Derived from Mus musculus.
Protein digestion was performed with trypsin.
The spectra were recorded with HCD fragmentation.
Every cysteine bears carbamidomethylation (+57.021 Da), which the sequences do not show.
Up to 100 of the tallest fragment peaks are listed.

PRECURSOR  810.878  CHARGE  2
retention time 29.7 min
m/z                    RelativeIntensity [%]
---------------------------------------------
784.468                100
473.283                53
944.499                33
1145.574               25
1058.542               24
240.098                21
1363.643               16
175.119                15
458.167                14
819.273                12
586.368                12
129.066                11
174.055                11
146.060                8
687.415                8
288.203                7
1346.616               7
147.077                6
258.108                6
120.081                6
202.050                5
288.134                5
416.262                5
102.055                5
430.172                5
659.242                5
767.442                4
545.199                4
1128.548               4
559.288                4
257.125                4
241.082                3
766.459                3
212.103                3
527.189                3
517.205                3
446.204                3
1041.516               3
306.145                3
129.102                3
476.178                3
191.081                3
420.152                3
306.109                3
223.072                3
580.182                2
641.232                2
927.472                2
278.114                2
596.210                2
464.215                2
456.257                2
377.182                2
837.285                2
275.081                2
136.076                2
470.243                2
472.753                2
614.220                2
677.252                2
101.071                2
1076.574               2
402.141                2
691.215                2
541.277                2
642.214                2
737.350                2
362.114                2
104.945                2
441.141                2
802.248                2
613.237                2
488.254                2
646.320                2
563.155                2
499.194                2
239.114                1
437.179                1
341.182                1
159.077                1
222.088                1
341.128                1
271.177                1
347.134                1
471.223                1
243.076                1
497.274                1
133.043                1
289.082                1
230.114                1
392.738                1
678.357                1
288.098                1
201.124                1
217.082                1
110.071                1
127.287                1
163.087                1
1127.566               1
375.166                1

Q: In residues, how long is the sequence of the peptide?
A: The peptide is 13 residues long.

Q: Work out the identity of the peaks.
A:
175.119	y(1) +R
288.203	y(2) +I
416.262	y(3) +Q
473.283	y(4) +G
586.368	y(5) +I
687.415	y(6) +T
784.468	y(7) +P
392.738	y(7) 2+
944.499	y(8) +C
472.753	y(8) 2+
1058.542	y(9) +N
1145.574	y(10) +S
1363.643	y(11) +W(diox)
258.108	b(2) +EQ
476.178	b(3) +W(diox)
677.252	b(5) +SN
837.285	b(6) +C
271.177	y(2)-NH3
456.257	y(4)-NH3
766.459	y(7)-H2O
767.442	y(7)-NH3
927.472	y(8)-NH3
1041.516	y(9)-NH3
1127.566	y(10)-H2O
1128.548	y(10)-NH3
1346.616	y(11)-NH3
737.350	y(12)-H2O 2+
240.098	b(2)-H2O
241.082	b(2)-NH3
458.167	b(3)-H2O
545.199	b(4)-H2O
659.242	b(5)-H2O
819.273	b(6)-H2O
102.055	a(1)
230.114	a(2)
275.081	internal NC
278.114	internal W(diox)S-CO
288.098	internal W(diox)S-H2O
306.109	internal W(diox)S
347.134	internal QW(diox)
362.114	internal SNC
402.141	internal W(diox)SN-H2O
420.152	internal W(diox)SN
497.274	internal PTIGQ
580.182	internal W(diox)SNC
101.071	immonium Q
133.043	immonium C(cam)

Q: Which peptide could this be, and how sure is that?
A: EQW(diox)SNCPTIGQIR
Estimated probability: 0.90

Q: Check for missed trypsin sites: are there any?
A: Zero.

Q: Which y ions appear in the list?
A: y1, y2, y3, y4, y5, y6, y7, y8, y9, y10 and y11.

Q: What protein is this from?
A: Cathepsin B (Ctsb, P10605), residues 88 to 100.